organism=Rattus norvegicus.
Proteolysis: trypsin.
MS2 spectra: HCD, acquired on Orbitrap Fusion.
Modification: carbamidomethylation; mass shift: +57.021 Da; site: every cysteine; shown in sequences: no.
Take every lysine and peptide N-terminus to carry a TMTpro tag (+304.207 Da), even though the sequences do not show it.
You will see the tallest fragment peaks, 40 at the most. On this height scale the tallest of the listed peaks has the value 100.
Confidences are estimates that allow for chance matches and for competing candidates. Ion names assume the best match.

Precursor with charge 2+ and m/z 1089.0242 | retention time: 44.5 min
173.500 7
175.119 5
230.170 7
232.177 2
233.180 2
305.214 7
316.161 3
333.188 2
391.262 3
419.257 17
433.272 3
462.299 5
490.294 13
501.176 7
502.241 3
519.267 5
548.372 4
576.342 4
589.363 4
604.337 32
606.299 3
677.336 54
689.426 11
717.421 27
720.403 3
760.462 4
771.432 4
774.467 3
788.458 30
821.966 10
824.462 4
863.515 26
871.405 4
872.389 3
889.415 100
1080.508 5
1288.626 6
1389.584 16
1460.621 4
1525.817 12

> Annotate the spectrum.
175.119: y1; 305.214: tag ion; 316.161: y3-NH3; 333.188: y3; 391.262: a1; 419.257: b1; 462.299: a2; 490.294: b2; 501.176: internal-PCGAD; 502.241: y4-NH3; 519.267: y4; 576.342: a3; 604.337: b3; 606.299: y5; 677.336: y6; 689.426: a4; 717.421: b4; 760.462: a5; 771.432: b5-NH3; 788.458: b5; 871.405: y8-H2O; 872.389: y8-NH3; 889.415: y8; 1080.508: prec-NH3++; 1288.626: b10; 1389.584: y13; 1460.621: y14

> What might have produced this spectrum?
NANLAPCGADPDASWGTR
Conf.: high
Alternative assignments: n/a

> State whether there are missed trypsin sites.
No, none.

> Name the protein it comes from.
Actin-binding LIM protein 2 (Ablim2, Q6KC51), residues 528 to 545.

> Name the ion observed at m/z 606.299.
m/z 606.299: y5, the last 5 residues (SWGTR), charge 1+.